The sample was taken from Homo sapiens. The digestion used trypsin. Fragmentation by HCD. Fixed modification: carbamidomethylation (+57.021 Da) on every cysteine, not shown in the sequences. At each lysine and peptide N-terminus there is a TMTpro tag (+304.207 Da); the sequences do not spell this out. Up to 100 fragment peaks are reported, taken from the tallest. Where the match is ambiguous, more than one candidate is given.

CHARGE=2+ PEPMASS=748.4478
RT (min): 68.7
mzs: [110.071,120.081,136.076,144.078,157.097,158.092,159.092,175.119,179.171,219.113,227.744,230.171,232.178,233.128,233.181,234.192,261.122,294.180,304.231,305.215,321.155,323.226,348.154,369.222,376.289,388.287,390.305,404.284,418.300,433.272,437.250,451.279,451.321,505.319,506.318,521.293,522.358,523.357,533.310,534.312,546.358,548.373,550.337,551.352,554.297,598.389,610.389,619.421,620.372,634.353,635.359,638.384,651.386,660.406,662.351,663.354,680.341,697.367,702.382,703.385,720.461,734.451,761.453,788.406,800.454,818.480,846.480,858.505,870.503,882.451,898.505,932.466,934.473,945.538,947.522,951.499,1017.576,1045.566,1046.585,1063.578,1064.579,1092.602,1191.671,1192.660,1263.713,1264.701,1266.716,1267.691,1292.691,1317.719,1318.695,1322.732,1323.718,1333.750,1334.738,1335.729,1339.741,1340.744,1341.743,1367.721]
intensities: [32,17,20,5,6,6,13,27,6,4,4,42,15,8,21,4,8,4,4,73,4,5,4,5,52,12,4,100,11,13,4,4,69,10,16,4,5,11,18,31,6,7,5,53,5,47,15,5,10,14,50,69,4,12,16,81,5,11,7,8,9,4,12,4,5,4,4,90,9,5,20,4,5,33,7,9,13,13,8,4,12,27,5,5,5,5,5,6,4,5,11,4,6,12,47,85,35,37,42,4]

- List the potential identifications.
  {"VFSPYFK": "99%"}

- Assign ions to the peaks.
  y1	451.321
y2	598.389
y3	761.453
y4	858.505
y5	945.538
y6	1092.602
b1	404.284
b2	551.352
b3	638.384
b5	898.505
b6	1045.566
b3-H2O	620.372
a1	376.289
a2	523.357
a3	610.389
a5	870.503
a6	1017.576
internal SPY	348.154
immonium F	120.081
immonium Y	136.076
cleaved tag	305.215

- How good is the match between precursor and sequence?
  theoretical_mz=748.4439; error=+5.3 ppm.